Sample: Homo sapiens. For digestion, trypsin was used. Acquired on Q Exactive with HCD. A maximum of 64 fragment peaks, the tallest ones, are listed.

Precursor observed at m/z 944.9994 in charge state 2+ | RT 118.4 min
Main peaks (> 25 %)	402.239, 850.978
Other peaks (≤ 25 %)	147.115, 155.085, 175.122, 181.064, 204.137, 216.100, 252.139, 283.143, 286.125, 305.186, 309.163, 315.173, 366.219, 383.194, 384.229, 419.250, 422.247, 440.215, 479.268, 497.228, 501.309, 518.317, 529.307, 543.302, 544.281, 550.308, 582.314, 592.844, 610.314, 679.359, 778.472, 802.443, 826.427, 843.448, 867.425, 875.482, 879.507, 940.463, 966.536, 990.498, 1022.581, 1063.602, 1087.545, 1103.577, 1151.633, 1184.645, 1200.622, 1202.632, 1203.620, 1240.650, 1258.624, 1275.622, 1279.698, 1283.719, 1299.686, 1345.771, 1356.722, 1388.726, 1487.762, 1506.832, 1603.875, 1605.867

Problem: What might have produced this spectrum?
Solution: MGPPGGLQEFNFIVPTGK, probability 99%

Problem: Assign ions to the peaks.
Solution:
402.239	y4
850.978	y16 2+
501.309	y5
286.125	b3
1603.875	y15
384.229	y4-H2O
204.137	y2
305.186	y3
1151.633	y10
1279.698	y11
610.314	b7
550.308	int. PPGGLQ
1506.832	y14
422.247	int. PPGGL
1487.762	b14
155.085	int. GP
147.115	y1
802.443	y15 2+
1022.581	y9
582.314	a7
252.139	int. GPP
867.425	b9
497.228	b6

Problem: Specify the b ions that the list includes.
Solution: b3, b6, b7, b9 and b14.

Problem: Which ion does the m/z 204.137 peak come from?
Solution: The peak at m/z 204.137 is the ion y2, which here means the last 2 residues (GK), charge 1+.

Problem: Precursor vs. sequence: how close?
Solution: The mass error is +15.3 ppm, as the calculated m/z is 944.9849.

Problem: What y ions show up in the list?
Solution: y1, y2, y3, y4, y5, y9, y10, y11, y14, y15 and y16.